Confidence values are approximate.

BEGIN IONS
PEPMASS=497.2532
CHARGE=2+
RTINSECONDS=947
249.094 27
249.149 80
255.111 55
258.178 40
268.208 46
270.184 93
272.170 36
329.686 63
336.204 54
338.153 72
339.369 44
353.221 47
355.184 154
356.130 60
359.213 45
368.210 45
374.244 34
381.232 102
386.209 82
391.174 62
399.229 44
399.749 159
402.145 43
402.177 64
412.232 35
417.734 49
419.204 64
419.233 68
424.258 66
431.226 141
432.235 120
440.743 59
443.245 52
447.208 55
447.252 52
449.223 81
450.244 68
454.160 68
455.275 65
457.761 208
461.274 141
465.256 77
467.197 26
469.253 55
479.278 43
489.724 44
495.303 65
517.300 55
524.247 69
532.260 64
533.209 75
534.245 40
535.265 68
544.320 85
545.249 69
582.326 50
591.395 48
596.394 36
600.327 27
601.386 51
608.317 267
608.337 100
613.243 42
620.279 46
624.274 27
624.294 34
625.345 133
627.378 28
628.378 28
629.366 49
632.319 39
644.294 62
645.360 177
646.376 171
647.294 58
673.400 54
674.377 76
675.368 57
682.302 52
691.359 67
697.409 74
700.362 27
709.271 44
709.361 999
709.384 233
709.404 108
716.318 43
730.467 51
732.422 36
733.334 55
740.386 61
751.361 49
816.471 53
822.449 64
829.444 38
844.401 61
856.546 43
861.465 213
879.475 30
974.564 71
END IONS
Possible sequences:
#1 GGGLTM(ox)SNLK, 99%
Chemical formula: C40H72N12O15S | Calculated monoisotopic mass: 992.4961 Da | Error: -4.3 ppm | Bond coverage: 6 of 9 | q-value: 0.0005 | Residues whose order the peaks leave open: N8-K10
Peak labels:
374.24 y3 +NLK
461.27 y4 +S
608.32 y5 +M(ox)
709.36 y6 +T
355.18 y6(2+)
822.45 y7 +L
879.48 y8 +G
386.21 b5
620.28 b7 +M(ox)S
544.32 y5-64
645.36 y6-64
691.36 y6-18
861.47 y8-18
431.23 y8-18(2+)
716.32 b8-18
419.20 int(GLTM(ox))

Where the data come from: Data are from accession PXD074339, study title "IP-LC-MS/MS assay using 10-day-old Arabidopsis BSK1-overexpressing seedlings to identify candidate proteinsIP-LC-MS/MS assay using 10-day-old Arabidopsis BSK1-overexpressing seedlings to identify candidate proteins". Species: Arabidopsis thaliana. Experimental condition: material: seedlings; time: 10 days; extract: anti-GFP immunoprecipitation. Proteins were subjected to digestion with trypsin. Fragmentation: CID; instrument: timsTOF Pro.